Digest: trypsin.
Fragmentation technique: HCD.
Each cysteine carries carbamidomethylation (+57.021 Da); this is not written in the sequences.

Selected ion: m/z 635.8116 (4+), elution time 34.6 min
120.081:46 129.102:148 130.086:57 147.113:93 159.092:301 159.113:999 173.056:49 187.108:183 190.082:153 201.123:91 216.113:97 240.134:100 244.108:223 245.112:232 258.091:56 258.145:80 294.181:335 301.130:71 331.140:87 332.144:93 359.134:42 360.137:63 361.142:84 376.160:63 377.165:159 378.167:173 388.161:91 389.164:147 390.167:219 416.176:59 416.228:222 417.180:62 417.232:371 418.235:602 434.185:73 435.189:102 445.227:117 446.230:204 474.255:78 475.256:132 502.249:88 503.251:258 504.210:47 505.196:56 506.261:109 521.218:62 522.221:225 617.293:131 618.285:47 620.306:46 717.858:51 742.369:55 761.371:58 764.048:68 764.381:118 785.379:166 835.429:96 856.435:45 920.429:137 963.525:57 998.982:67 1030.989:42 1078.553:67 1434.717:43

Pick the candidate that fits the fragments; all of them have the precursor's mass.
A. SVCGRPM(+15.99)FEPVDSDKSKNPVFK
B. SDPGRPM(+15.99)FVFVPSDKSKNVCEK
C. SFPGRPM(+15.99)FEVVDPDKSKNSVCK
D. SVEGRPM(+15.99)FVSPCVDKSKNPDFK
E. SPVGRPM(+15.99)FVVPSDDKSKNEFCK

D
Matches (b and y ions) = 4 for A, 1 for B, 1 for C, 13 for D and 1 for E.

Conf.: very strong, 99%
Annotation:
147.113,y1
294.181,y2
506.261,y4
620.306,y5
835.429,y7
963.525,y8
1078.553,y9
717.858,y12++
761.371,y13++
742.369,y19+++
785.379,y20+++
187.108,b2
920.429,b8
129.102,y1-H2O
130.086,y1-NH3
856.435,b8-CH4SO
159.113,a2
120.081,imm F